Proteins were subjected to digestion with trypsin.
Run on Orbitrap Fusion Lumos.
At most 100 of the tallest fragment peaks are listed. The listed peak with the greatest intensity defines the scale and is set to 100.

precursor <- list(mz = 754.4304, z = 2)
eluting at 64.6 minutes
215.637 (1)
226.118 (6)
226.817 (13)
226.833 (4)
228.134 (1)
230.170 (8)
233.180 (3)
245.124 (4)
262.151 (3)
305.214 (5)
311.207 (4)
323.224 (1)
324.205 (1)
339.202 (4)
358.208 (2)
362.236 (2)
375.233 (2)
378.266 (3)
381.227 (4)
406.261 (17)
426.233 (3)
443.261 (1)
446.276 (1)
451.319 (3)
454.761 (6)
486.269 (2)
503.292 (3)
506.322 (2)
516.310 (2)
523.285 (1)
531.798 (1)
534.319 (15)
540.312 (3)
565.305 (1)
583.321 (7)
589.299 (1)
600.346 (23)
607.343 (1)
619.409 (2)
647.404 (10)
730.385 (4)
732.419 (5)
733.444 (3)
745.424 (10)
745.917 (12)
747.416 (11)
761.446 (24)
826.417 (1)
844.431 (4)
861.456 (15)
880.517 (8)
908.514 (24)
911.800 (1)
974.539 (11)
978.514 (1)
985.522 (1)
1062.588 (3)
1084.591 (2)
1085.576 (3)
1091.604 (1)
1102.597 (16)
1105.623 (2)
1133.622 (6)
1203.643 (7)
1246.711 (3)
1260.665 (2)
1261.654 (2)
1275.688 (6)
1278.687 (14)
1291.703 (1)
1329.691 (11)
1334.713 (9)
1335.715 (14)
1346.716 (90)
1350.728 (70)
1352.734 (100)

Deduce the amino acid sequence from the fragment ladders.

The precursor, m/z 754.4304 with charge state 2+, has neutral mass 1506.846 Da.

y ladder, starting at 19.018 for water plus a proton, read from the C-terminus:
y2 262.151: +243.133 = perhaps R + S (order unknown)
y3 375.233: +113.082 = L/I
y(n) 503.292: +128.059 = perhaps Q, or A + G (order unknown)
y(n) 600.346: +97.054 = P
y(n) 747.416: +147.070 = F
y(n) 861.456: +114.040 = N
y(n) 974.539: +113.083 = L/I
y(n) 1102.597: +128.058 = Q
Last y ion to whole peptide (MH+): 405.26 = T with the terminal +304.21

b series (read from the N-terminus; start 1.007, a proton):
b1 406.261: +405.254 = T with the terminal +304.21
b2 534.319: +128.058 = Q
b3 647.404: +113.085 = L/I
b4 761.446: +114.042 = N
b5 908.514: +147.068 = F
b7 1062.588: +154.074 = perhaps G + P (order unknown)
b8 1133.622: +71.034 = A
b9 1246.711: +113.089 = L/I
Step from the final b ion to the whole peptide (MH+ - H2O): 243.13 = perhaps R + S (order unknown)

Between the cleavages of b 1062.588 and y 503.292, by the precursor mass: 57.02 = G

Putting the steps together: [TMTpro]-TQLNFPGAL{243.133}. This is not a full sequence. L is written for L/I.

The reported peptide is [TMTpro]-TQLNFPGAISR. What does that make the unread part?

SR accounts for the 243.133 gap (calc. 243.133).
Calculated mass 1506.848 Da; observed 1506.846 Da.

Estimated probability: 99%
Peak annotations: 226.12 int. PGA, 245.12 y2-NH3, 262.15 y2, 305.21 cleaved tag, 339.20 int. PGAI, 358.21 y3-NH3, 375.23 y3, 378.27 a1, 406.26 b1, 426.23 int. PGAIS, 486.27 y5-NH3, 503.29 y5, 506.32 a2, 516.31 b2-H2O, 534.32 b2, 583.32 y6-NH3, 600.35 y6, 619.41 a3, 647.40 b3, 730.39 y7-NH3, 745.42 precursor-H2O^2, 745.92 precursor-NH3^2, 747.42 y7, 761.45 b4, 844.43 y8-NH3, 861.46 y8, 880.52 a5, 908.51 b5, 974.54 y9, 1062.59 b7, 1084.59 y10-H2O, 1085.58 y10-NH3, 1102.60 y10, 1105.62 a8, 1133.62 b8, 1246.71 b9